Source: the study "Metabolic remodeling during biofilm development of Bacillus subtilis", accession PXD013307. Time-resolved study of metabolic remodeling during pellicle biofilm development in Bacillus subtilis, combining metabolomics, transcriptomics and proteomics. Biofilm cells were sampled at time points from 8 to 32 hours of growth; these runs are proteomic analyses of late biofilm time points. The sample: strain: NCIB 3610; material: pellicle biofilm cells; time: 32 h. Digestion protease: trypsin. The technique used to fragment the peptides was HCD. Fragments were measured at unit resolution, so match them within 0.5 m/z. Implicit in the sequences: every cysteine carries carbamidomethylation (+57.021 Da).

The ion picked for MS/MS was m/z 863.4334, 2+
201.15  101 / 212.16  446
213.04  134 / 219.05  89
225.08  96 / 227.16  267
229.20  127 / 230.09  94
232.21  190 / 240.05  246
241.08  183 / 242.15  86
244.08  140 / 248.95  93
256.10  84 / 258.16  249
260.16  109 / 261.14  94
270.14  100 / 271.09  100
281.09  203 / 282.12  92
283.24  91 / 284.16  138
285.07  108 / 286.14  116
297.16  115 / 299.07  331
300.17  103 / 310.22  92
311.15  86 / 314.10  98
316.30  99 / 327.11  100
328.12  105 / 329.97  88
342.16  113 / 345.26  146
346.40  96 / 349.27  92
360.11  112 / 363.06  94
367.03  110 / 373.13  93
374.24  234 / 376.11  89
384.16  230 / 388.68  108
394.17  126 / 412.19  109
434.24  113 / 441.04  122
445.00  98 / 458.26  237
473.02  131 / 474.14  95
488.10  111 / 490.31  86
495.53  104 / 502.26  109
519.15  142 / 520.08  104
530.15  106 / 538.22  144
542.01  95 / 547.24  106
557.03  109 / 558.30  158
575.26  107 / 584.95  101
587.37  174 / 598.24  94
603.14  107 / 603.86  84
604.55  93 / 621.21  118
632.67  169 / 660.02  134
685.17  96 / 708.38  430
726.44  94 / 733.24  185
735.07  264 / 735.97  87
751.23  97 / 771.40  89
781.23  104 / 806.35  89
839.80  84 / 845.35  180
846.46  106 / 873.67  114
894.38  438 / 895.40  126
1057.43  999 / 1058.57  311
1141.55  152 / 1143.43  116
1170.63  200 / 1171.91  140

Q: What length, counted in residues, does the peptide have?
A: 14 residues.

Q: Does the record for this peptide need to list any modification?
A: No, none.

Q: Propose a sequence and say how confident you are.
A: EQPNSIYWSYLLGR
Conf.: 0.99

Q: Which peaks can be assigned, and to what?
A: 232.21 y2, 345.26 y3, 458.26 y4, 621.21 y5, 708.38 y6, 894.38 y7, 1057.43 y8, 1170.63 y9, 258.16 b2, 240.05 b2-18, 538.22 b5-18, 327.11 a3 or y3-18, 895.40 y7 13C, 1058.57 y8 13C

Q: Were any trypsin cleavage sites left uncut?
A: None were missed.